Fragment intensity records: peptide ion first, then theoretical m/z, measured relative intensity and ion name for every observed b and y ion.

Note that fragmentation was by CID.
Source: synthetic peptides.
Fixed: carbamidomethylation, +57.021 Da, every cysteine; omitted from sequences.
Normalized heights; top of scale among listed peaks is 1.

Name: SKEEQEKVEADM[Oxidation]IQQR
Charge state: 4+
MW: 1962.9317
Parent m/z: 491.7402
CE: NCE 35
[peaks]
175.119 0.03 y1
216.134 0.04 b2
272.664 0.05 y4++
303.178 0.19 y2
346.181 0.08 y5++
403.695 0.02 y6++
425.202 0.02 b11+++
430.211 0.03 b7++
431.236 0.64 y3
439.213 0.02 y7++
474.219 0.74 b4
479.746 0.02 b8++
497.580 0.01 y12+++
511.908 0.08 b13+++
544.320 0.26 y4
554.594 0.12 b14+++
579.786 0.04 b10++
597.281 0.05 b15+++
637.299 0.37 b11++
710.817 1.00 b12++
731.321 0.03 b6
767.359 0.11 b13++
831.388 0.02 b14++

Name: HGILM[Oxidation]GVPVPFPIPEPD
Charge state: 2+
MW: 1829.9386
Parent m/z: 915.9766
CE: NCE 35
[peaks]
457.193 0.34 y4
568.291 0.01 b5
631.342 0.02 b12++
667.330 0.26 y6
687.884 0.05 b13++
724.381 0.02 b7
736.410 0.03 b14++
800.931 0.23 b15++
814.398 0.02 y7
821.434 0.04 b8
849.458 0.11 b16++
920.502 0.05 b9
1010.519 0.02 y9
1164.623 0.35 b11
1261.676 0.02 b12
1263.662 0.01 y12
1374.760 1.00 b13
1600.856 0.13 b15

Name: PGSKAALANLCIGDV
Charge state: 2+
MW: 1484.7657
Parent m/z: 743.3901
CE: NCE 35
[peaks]
370.208 0.06 b4
403.219 0.07 y4
441.246 0.04 b5
462.269 0.02 b10++
512.283 0.12 b6
542.284 0.07 b11++
563.249 0.17 y5
598.826 0.08 b12++
625.367 0.31 b7
627.337 0.05 b13++
666.353 0.02 y13++
676.333 0.15 y6
684.851 1.00 b14++
694.864 0.03 y14++
696.404 0.28 b8
790.376 0.06 y7
810.447 0.14 b9
861.413 0.10 y8
923.531 0.26 b10
974.498 0.09 y9
1045.535 0.03 y10
1083.562 0.19 b11
1116.572 0.02 y11
1196.646 0.04 b12
1253.667 0.01 b13

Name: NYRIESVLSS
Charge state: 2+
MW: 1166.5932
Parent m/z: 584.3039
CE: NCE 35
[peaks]
193.082 0.09 y2
306.166 0.11 y3
405.234 0.02 y4
431.725 0.07 b7++
434.215 0.03 b3
488.267 0.34 b8++
492.266 0.20 y5
527.282 0.04 y9++
531.783 1.00 b9++
547.299 0.05 b4
621.309 0.02 y6
676.341 0.14 b5
734.393 0.03 y7
763.373 0.06 b6
862.442 0.48 b7
890.494 0.03 y8
975.526 0.64 b8
1062.558 0.01 b9

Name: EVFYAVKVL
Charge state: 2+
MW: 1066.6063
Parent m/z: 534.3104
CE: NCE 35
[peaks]
229.118 0.13 b2
231.170 0.17 y2
346.721 0.03 y6++
359.265 0.89 y3
376.187 0.09 b3
419.229 0.03 b7++
420.255 0.21 y7++
458.334 0.33 y4
468.763 0.10 b8++
469.789 1.00 y8++
610.287 0.10 b5
692.434 0.43 y6
709.356 0.28 b6
837.451 0.18 b7
839.503 0.36 y7
936.519 0.32 b8
938.571 0.03 y8